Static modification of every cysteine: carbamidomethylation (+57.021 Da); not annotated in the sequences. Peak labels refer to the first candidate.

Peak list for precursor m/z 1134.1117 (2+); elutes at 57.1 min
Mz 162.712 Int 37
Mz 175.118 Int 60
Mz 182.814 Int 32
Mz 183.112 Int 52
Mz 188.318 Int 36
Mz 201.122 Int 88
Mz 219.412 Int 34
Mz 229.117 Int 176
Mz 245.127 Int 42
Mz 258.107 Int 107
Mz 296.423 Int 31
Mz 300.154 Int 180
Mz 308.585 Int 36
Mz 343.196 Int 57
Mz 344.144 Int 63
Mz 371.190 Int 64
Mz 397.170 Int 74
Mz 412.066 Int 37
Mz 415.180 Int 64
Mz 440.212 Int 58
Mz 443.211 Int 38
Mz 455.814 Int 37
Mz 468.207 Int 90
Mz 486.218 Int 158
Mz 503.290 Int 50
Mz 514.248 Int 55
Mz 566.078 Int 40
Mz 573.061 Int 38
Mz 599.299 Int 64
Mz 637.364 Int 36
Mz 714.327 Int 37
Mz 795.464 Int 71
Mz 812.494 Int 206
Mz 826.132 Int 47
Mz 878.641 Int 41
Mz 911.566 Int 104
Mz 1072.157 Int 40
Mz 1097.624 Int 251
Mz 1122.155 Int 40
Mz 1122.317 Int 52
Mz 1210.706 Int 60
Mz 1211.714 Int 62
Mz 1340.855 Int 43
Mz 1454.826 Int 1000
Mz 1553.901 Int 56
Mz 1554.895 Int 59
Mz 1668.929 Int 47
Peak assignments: 175.118 (y1), 201.122 (a2), 229.117 (b2), 245.127 (internal PF), 258.107 (internal AAD), 300.154 (b3), 343.196 (a4), 344.144 (internal DLD), 371.190 (b4), 415.180 (internal ADLD), 443.211 (internal DLDV), 468.207 (b5-H2O), 486.218 (b5), 503.290 (y4), 599.299 (b6), 714.327 (b7), 795.464 (y7-NH3), 812.494 (y7), 911.566 (y8), 1097.624 (y10), 1210.706 (y11), 1211.714 (y11 isotope), 1454.826 (y13), 1553.901 (y14), 1554.895 (y14 isotope), 1668.929 (y15)
Putative IDs:
1) N[+0.9840]LAADLDVPFLGEVPIVQSIR (confidence 98%)
PTMs: deamidation on N1; Formula: C103H167N25O32; Share of listed intensity explained: 78%; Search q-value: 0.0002; Neutral mass: 2266.209 Da; Order not fixed by the main ion series: N1-L2, P9-F10, G12-E13, P15-V17, Q18-I20

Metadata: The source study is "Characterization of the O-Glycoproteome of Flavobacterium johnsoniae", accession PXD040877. Origin (species): Flavobacterium johnsoniae UW101. Experimental condition: strain: UW101; material: soluble fraction; extract: SDS-PAGE gel bands, trypsin digest. Digest: trypsin. What were the spectra measured on? Orbitrap Fusion Lumos.